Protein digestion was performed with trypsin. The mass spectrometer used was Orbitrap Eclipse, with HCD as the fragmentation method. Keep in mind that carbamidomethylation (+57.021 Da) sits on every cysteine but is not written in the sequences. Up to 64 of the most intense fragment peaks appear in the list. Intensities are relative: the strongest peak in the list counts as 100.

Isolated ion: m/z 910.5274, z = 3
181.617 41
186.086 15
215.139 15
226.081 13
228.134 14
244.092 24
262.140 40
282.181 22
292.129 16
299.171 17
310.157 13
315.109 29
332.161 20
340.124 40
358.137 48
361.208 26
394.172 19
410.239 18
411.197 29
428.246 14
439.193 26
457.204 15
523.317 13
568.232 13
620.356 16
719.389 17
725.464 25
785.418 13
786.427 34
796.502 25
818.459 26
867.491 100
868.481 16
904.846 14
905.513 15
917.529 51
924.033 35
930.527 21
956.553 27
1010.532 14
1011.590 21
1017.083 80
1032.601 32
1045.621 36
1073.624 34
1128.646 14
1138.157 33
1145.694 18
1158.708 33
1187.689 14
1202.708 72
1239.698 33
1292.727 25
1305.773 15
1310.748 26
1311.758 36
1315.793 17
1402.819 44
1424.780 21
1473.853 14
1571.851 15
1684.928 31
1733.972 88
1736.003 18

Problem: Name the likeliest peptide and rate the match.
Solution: TLLARAVASQLDANFLKVVSSAIVDK, probability 0.99

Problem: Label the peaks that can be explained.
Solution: 215.139 = b2; 262.140 = y2; 361.208 = y3; 523.317 = y10^2+; 620.356 = b12^2+; 719.389 = y7; 725.464 = b7; 786.427 = b15^2+; 796.502 = b8; 818.459 = y8; 904.846 = p-17^3+; 917.529 = y9; 956.553 = b18^2+; 1011.590 = b10; 1045.621 = y10; 1128.646 = b22^2+; 1158.708 = y11; 1239.698 = b12; 1292.727 = b13-18; 1305.773 = y12; 1310.748 = b13; 1311.758 = b13 M+1; 1424.780 = b14; 1571.851 = b15; 1684.928 = b16
Apparently also in the isolation window: ENNVQISVLPYASIGIEISKIVSTR [z=3] - 244.092 = b2; 358.137 = b3; 457.204 = b4; 1032.601 = y9; 1145.694 = y10; 1202.708 = y11; 1315.793 = y12; 1402.819 = y13; 1473.853 = y14; 1733.972 = y16